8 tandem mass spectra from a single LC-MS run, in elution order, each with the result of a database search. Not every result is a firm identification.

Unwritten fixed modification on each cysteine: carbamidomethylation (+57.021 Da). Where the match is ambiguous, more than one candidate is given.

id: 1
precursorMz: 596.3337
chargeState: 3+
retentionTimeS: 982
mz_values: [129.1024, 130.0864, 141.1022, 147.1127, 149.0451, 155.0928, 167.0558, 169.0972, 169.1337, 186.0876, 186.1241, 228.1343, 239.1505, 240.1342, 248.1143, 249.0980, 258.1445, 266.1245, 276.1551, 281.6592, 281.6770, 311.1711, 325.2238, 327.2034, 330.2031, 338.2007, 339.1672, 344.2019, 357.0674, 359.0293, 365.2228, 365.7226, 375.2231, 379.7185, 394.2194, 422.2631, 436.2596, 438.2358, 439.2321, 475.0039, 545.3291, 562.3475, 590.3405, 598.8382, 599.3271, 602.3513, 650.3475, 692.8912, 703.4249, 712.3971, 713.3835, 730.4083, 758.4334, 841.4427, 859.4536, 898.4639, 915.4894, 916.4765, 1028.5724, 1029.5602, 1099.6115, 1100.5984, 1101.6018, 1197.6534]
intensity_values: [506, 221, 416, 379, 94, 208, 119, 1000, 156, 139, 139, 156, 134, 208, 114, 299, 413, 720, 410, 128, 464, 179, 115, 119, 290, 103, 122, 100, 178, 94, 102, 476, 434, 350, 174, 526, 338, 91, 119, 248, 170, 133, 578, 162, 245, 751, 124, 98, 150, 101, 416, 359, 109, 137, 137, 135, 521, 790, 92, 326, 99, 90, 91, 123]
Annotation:
- y1 +K, 147.1127
- y2 +E, 276.1551
- y3 +V, 375.2231
- y5 +GI, 545.3291
- y6 +G, 602.3513
- y7 +Q, 730.4083
- y8 +Q(deam), 859.4536
- y9 +G, 916.4765
- y10 +L, 1029.5602
- y11 +A, 1100.5984
- y12 +P, 1197.6534
- y12++, 599.3271
- b2 +HQ, 266.1245
- b3 +K, 394.2194
- b5 +PV, 590.3405
- b6++ +P, 344.2019
- b7 +A, 758.4334
- b7++, 379.7185
- b8++ +L, 436.2596
- b13++, 650.3475
- y1-H2O, 129.1024
- y1-NH3, 130.0864
- y2-H2O, 258.1445
- y7-H2O, 712.3971
- y7-NH3, 713.3835
- y8-H2O, 841.4427
- y9-H2O, 898.4639
- b2-H2O, 248.1143
- b2-NH3, 249.0980
- a5, 562.3475
- int(PA-CO), 141.1022
- int(PA), 169.0972
- int(QG), 186.0876
- int(GGI), 228.1343
- int(KPV), 325.2238
- int(GGIV), 327.2034
- y11 iso1, 1101.6018
Putative peptide: HQKPVPALGQ(deam)QGGIVEK
Estimated confidence: 0.98
Next best: none found
Formula: C79H131N23O24
Bonds covered: 14 of 16

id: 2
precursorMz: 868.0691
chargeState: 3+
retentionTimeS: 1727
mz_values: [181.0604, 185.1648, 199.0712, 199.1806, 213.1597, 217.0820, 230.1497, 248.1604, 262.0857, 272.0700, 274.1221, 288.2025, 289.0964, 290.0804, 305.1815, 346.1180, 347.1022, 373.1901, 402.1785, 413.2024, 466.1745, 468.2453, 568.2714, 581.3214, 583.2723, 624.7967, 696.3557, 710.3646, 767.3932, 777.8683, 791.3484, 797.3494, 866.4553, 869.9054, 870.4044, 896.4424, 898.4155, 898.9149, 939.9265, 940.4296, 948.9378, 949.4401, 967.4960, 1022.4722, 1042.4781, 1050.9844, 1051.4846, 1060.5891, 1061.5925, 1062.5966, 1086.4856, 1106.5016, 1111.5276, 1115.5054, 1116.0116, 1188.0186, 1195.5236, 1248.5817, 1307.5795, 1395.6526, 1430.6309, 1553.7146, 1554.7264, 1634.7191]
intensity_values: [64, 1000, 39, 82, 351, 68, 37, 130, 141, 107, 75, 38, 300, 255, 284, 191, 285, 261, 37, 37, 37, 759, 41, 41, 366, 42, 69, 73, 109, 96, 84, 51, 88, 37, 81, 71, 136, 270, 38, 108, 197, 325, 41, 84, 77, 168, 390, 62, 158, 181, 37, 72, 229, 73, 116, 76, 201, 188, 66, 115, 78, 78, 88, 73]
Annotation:
- y2 +TK, 248.1604
- y3 +G, 305.1815
- y4 +Y, 468.2453
- y5 +D, 583.2723
- y6 +I, 696.3557
- y7 +A, 767.3932
- y10 +SEQ, 1111.5276
- y11 +H, 1248.5817
- y11++, 624.7967
- y12 +F, 1395.6526
- y14 +GT, 1553.7146
- y16++ +GQ, 869.9054
- y17++ +G, 898.4155
- y18++ +T, 948.9378
- y19++ +F, 1022.4722
- y20++ +G, 1050.9844
- y21++ +Q(deam), 1115.5054
- y22++ +C, 1195.5236
- y22+++, 797.3494
- b2 +VI, 213.1597
- b3 +C, 373.1901
- b11, 1106.5016
- y2-H2O, 230.1497
- y18-H2O++, 939.9265
- y18-NH3++, 940.4296
- y20-NH3++, 1042.4781
- a2, 185.1648
- int(SE-H2O), 199.0712
- int(SE), 217.0820
- int(CQ(deam)-CO), 262.0857
- int(IC), 274.1221
- int(CQ(deam)), 290.0804
- int(CQ(deam)G), 347.1022
- y17++ iso1, 898.9149
- y18++ iso1, 949.4401
- y20++ iso1, 1051.4846
- y21++ iso1, 1116.0116
- y14 iso1, 1554.7264
Putative peptide: VICQ(deam)GFTGGQGTFHSEQAIDYGTK
Estimated confidence: 0.95
Next best: none found
Formula: C113H168N30O39S
Bonds covered: 18 of 23

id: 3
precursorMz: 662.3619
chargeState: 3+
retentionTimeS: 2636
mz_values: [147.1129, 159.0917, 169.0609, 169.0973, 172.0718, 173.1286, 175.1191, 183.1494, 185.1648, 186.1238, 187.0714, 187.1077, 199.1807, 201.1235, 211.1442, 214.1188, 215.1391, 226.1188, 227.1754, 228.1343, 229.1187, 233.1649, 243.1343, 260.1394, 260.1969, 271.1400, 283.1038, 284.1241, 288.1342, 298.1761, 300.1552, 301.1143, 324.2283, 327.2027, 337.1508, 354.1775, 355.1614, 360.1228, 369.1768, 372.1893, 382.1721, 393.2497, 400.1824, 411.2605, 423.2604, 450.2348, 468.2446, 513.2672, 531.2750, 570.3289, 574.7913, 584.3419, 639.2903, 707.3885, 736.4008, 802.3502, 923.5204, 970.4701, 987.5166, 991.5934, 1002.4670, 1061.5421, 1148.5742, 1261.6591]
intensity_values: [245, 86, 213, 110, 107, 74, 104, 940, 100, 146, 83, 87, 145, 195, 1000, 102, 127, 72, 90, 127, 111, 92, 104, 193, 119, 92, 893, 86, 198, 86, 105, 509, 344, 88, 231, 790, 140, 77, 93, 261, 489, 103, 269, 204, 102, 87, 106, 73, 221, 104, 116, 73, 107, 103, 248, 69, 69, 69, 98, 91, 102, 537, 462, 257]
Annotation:
- y1 +K, 147.1129
- y2 +L, 260.1969
- y3 +Y, 423.2604
- y4 +F, 570.3289
- y5 +H, 707.3885
- y8 +PEQ, 1061.5421
- y8++, 531.2750
- y9 +S, 1148.5742
- y9++, 574.7913
- y10 +L, 1261.6591
- y12++ +PL, 736.4008
- b2 +EG, 187.0714
- b3 +N, 301.1143
- b4 +V, 400.1824
- b5 +I, 513.2672
- b9, 923.5204
- b2-H2O, 169.0609
- b3-H2O, 283.1038
- b4-H2O, 382.1721
- a4, 372.1893
- int(GNV), 271.1400
- int(LSP), 298.1761
- int(IPL), 324.2283
- int(NVI), 327.2027
- int(PEQ-H2O), 337.1508
- int(PEQ), 355.1614
- int(PLLS), 411.2605
- int(PEQHF), 639.2903
- int(PEQHFY), 802.3502
Putative peptide: EGNVIPLLSPEQHFYLK picked at isotope +1
Estimated confidence: 0.90
Next best: none found
Formula: C93H142N22O26
Bonds covered: 12 of 16

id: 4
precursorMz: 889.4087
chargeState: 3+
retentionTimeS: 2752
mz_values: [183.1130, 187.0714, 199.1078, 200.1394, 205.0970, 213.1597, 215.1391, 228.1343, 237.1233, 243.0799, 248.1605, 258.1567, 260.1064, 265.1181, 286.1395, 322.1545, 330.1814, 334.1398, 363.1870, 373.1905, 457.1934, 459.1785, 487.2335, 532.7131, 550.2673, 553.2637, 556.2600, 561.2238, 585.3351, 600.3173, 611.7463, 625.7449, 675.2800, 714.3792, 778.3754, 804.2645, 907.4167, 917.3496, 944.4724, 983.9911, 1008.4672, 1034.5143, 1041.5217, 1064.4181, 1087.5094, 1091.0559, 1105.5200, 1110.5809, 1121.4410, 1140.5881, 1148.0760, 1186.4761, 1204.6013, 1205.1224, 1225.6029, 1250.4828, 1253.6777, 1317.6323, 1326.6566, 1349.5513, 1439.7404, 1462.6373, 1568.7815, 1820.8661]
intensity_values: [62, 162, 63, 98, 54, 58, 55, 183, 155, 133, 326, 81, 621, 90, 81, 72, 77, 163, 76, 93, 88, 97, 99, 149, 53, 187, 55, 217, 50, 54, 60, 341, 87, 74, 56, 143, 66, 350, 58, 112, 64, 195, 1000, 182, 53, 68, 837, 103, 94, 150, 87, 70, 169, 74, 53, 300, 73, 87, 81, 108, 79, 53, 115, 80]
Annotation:
- y2 +M(ox)R, 322.1545
- y4 +VE, 550.2673
- y6 +EV, 778.3754
- y7 +E, 907.4167
- y8 +T, 1008.4672
- y9 +P, 1105.5200
- y9++, 553.2637
- b6, 804.2645
- b7 +L, 917.3496
- b7++, 459.1785
- b8 +F, 1064.4181
- b8++, 532.7131
- b9 +G, 1121.4410
- b9++, 561.2238
- b10 +E, 1250.4828
- b10++, 625.7449
- b11 +V, 1349.5513
- b11++, 675.2800
- b12 +L, 1462.6373
- y2-CH4SO, 258.1567
- y5-CH4SO, 585.3351
- y6-CH4SO, 714.3792
- y8-CH4SO, 944.4724
- y9-CH4SO, 1041.5217
- y9-H2O, 1087.5094
- y10-CH4SO, 1140.5881
- y11-CH4SO, 1253.6777
- int(GEV), 286.1395
- int(FGE), 334.1398
- int(PTEE), 457.1934
- int(PTEEV), 556.2600
Putative peptide: M(diox)HNMEELFGEVLVPTEEVVEM(ox)R
Estimated confidence: 0.45
Next best: MHNM(diox)EELFGEVLVPTEEVVEM(ox)R, 0.45

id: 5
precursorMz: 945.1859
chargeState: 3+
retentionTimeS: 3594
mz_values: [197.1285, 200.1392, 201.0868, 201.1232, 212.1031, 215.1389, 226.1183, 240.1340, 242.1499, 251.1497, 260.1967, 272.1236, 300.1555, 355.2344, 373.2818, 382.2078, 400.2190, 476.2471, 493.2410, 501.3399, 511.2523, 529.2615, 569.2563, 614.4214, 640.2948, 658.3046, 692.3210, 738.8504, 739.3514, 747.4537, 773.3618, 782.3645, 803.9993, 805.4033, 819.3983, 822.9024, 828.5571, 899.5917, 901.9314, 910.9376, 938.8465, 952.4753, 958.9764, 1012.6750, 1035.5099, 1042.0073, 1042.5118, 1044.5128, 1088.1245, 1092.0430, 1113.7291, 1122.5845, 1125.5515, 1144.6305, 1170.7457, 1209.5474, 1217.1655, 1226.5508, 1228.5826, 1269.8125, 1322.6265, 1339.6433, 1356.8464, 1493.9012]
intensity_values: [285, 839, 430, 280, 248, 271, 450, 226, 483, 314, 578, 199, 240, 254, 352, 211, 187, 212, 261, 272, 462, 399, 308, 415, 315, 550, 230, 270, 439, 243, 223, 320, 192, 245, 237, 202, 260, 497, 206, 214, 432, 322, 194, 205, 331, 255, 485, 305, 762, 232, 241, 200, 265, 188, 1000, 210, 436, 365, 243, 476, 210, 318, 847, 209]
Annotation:
- y2 +LK, 260.1967
- y3 +L, 373.2818
- y4 +Q, 501.3399
- y5 +L, 614.4214
- y7 +TI, 828.5571
- y8 +A, 899.5917
- y9 +I, 1012.6750
- y10 +T, 1113.7291
- y11 +G, 1170.7457
- y12 +V, 1269.8125
- y13 +S, 1356.8464
- y14 +H, 1493.9012
- y14++, 747.4537
- y15++ +L, 803.9993
- y20++, 1088.1245
- y22++ +EE, 1217.1655
- b2 +EA, 201.0868
- b3 +A, 272.1236
- b4 +K, 400.2190
- b5 +E, 529.2615
- b6 +E, 658.3046
- b11, 1226.5508
- b12 +L, 1339.6433
- b13++ +H, 738.8504
- b14++ +S, 782.3645
- b17++ +VGT, 910.9376
- b4-H2O, 382.2078
- b5-H2O, 511.2523
- b6-H2O, 640.2948
- b14-H2O++, 773.3618
- b15-H2O++, 822.9024
- b17-H2O++, 901.9314
- b20-H2O++, 1044.5128
- precursor-H2O+++, 938.8465
- int(TI-H2O), 197.1285
- int(AK), 200.1392
- int(TI), 215.1389
- int(PQ), 226.1183
- int(QL), 242.1499
- int(LH), 251.1497
- int(ILQ), 355.2344
- int(PQLDD), 569.2563
- b13++ iso1, 739.3514
Putative peptide: EAAKEEPQLDDLHSVGTIATILQLLK picked at isotope +1
Estimated confidence: 0.99
Next best: none found
Formula: C125H210N32O42
Bonds covered: 18 of 25

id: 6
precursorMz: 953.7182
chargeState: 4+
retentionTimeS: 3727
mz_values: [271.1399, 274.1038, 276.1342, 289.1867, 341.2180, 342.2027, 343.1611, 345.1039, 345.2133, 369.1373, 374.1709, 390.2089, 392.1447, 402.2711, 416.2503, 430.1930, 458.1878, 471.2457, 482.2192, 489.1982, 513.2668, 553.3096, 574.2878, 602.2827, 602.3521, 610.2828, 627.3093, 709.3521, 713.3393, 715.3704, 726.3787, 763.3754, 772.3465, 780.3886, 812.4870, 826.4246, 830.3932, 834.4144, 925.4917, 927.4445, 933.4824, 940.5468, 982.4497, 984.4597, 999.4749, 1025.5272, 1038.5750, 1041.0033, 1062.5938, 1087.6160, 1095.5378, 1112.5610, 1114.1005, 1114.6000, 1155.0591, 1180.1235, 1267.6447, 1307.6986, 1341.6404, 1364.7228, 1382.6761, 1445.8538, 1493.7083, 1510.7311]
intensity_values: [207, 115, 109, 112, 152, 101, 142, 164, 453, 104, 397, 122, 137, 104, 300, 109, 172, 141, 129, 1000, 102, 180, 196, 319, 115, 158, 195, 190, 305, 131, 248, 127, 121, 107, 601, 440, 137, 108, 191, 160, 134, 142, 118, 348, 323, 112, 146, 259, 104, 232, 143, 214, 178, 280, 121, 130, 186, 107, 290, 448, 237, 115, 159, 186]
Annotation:
- y4, 390.2089
- y7 +MLE, 763.3754
- y8 +A, 834.4144
- y9 +V, 933.4824
- b4, 343.1611
- b6 +GI, 513.2668
- b7-H2O, 610.2828
Putative peptide: AAEAGIDILDTAISSM(ox)SQTYGHTPTETVVAMLEGTGR picked at isotope +2
Estimated confidence: 0.55
Next best: none found

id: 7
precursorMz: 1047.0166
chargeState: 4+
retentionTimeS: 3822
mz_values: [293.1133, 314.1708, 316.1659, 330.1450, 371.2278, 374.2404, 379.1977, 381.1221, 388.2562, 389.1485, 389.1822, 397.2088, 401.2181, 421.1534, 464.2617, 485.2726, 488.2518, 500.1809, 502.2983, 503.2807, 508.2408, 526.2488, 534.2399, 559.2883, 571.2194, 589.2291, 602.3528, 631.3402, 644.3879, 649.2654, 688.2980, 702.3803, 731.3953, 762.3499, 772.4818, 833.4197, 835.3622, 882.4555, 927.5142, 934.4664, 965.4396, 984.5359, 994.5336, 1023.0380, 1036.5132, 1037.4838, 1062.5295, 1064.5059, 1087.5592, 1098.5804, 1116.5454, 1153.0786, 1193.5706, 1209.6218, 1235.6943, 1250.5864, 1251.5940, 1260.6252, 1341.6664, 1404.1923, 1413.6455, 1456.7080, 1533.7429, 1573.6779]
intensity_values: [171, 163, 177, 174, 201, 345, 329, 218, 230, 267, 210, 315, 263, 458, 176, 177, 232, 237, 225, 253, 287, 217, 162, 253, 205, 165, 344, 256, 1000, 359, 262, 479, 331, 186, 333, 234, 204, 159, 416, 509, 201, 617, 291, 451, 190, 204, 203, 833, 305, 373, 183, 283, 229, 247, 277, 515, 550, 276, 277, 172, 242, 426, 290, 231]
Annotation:
- y5, 644.3879
- y6 +K, 772.4818
- y16++, 994.5336
- y17++ +G, 1023.0380
- y18++ +E, 1087.5592
- y19++ +M, 1153.0786
- y20++ +L, 1209.6218
- y25++, 1533.7429
- y32+++, 1260.6252
- b5, 589.2291
- b6 +V, 688.2980
- b7 +F, 835.3622
- b10 +PAI, 1116.5454
- b4-H2O, 500.1809
- b5-H2O, 571.2194
- int(FPA), 316.1659
- int(CLD), 389.1485
- int(PYC), 421.1534
- int(IPYC), 534.2399
- int(PYCID), 649.2654
- int(PYCIDL), 762.3499
Putative peptide: ECLDAVFPAIPYCIDLMEGPFLECNQDVIKPFRPK picked at isotope +3
Estimated confidence: 0.90
Next best: none found
Formula: C189H289N45O54S4
Bonds covered: 12 of 34

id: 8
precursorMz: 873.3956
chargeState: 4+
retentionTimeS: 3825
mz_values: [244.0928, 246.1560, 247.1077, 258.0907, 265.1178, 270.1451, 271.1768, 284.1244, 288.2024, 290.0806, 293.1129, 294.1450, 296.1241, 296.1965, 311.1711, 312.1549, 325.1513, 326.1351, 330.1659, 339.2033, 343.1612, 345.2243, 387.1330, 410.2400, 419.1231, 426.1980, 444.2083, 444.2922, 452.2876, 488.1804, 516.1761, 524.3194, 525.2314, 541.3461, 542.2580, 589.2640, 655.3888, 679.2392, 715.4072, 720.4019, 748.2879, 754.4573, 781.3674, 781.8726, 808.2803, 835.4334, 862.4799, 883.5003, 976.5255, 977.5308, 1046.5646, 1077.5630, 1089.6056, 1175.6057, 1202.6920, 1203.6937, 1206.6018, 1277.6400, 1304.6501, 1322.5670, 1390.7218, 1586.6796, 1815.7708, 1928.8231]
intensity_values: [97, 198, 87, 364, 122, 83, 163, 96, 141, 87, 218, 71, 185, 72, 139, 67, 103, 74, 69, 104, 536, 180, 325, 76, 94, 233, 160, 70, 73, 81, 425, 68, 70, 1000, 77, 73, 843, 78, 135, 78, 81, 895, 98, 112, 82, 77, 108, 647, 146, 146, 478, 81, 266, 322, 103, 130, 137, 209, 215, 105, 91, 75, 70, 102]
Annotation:
- y2 +AR, 246.1560
- y3 +V, 345.2243
- y4 +V, 444.2922
- y5 +P, 541.3461
- y5++, 271.1768
- y6 +N, 655.3888
- y7 +V, 754.4573
- y8 +E, 883.5003
- y9 +Y, 1046.5646
- y10 +E, 1175.6057
- y11 +E, 1304.6501
- y13++ +PC, 781.3674
- b3 +NDL, 343.1612
- b4 +T, 444.2083
- b16, 1928.8231
- y5-NH3, 524.3194
- b3-H2O, 325.1513
- b3-NH3, 326.1351
- b4-H2O, 426.1980
- b5-H2O, 589.2640
- int(EN), 244.0928
- int(TY-H2O), 247.1077
- int(PC), 258.0907
- int(TY), 265.1178
- int(CE), 290.0806
- int(EY), 293.1129
- int(PVV), 296.1965
- int(VNP), 311.1711
- int(DLT-H2O), 312.1549
- int(DLT), 330.1659
- int(PCE), 387.1330
- int(VNPV), 410.2400
- int(CEE), 419.1231
- int(PCEE), 516.1761
- int(PCEEY), 679.2392
- int(PCEEYE), 808.2803
- y13++ iso1, 781.8726
Putative peptide: NDLTYAENFLHM(ox)MFANPCEEYEVNPVVAR picked at isotope +1
Estimated confidence: 0.45
Next best: NDLTYAENFLHMM(ox)FANPCEEYEVNPVVAR picked at isotope +1, 0.40

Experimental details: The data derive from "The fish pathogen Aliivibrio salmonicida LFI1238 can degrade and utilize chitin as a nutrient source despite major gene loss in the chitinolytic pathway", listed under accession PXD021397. Source organism: Aliivibrio salmonicida LFI1238. Proteolysis was carried out with trypsin. Fragmentation: HCD; instrument: Q Exactive.